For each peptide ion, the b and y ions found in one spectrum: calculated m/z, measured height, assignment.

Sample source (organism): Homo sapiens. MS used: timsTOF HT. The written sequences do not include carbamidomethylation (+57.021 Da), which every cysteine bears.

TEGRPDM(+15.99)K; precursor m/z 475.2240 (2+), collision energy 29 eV
294.148 514 <y2>
444.220 609 <b4>
506.228 276 <y4>
656.300 1000 <b6>
719.350 829 <y6>
803.335 343 <b7>
848.393 943 <y7>

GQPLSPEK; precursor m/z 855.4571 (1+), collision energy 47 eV
373.208 890 <y3>
396.224 868 <b4>
460.240 527 <y4>
483.256 626 <b5>
670.377 1000 <y6>
709.352 681 <b7>

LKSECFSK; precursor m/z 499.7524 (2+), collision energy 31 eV
381.213 617 <y3>
541.244 305 <y4>
670.286 406 <y5>
757.319 1000 <y6>
885.413 289 <y7>

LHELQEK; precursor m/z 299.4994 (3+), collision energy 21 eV
251.150 691 <b2>
380.193 907 <b3>
392.203 822 <y6²⁺>
493.277 626 <b4>
517.298 701 <y4>
646.341 1000 <y5>

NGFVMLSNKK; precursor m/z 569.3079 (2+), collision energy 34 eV
319.140 618 <b3>
389.251 902 <y3>
418.208 422 <b4>
476.283 774 <y4>
589.367 745 <y5>
720.407 667 <y6>
819.476 1000 <y7>
966.544 314 <y8>
1023.566 431 <y9>

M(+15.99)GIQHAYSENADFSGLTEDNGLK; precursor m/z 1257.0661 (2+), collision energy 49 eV
431.261 767 <y4>
446.207 452 <b4>
817.366 891 <b7>
1333.548 384 <b12>
1609.734 1000 <y15>

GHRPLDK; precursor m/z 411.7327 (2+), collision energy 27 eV
195.088 103 <b2>
262.140 103 <y2>
351.189 661 <b3>
375.224 113 <y3>
448.242 124 <b4>
472.277 265 <y4>
561.326 382 <b5>
628.378 701 <y5>
676.353 1000 <b6>
765.437 60 <y6>

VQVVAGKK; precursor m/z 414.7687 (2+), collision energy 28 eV
228.134 70 <b2>
275.208 115 <y2>
327.203 138 <b3>
332.229 136 <y3>
403.266 220 <y4>
426.271 19 <b4>
497.308 16 <b5>
502.335 448 <y5>
601.403 1000 <y6>
682.425 25 <b7>
729.462 384 <y7>

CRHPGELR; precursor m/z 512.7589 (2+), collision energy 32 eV
288.203 496 <y2>
317.139 325 <b2>
454.198 573 <b3>
571.320 692 <y5>
608.272 444 <b5>
708.379 1000 <y6>
737.315 333 <b6>
850.399 607 <b7>

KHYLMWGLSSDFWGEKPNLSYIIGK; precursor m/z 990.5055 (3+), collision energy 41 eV
266.161 427 <b2>
317.218 376 <y3>
429.224 803 <b3>
542.309 214 <b4>
566.840 658 <y10²⁺>
593.366 641 <y5>
659.816 641 <b11²⁺>
659.872 761 <y12²⁺>
673.349 735 <b5>
752.912 299 <y13²⁺>
826.390 453 <b13²⁺>
826.446 581 <y14²⁺>
854.901 829 <b14²⁺>
859.428 342 <b6>
883.959 273 <y15²⁺>
919.422 376 <b15²⁺>
927.475 1000 <y16²⁺>
970.991 786 <y17²⁺>
983.469 231 <b16²⁺>
1004.578 496 <y9>
1029.534 590 <b8>
1056.044 410 <y19²⁺>
1116.566 316 <b9>
1132.672 248 <y10>
1149.084 376 <y20²⁺>
1189.075 641 <b20²⁺>
1214.604 786 <y21²⁺>
1271.146 709 <y22²⁺>
1318.737 393 <y12>
1352.678 684 <y23²⁺>
1421.207 607 <y24²⁺>
1651.773 231 <b13>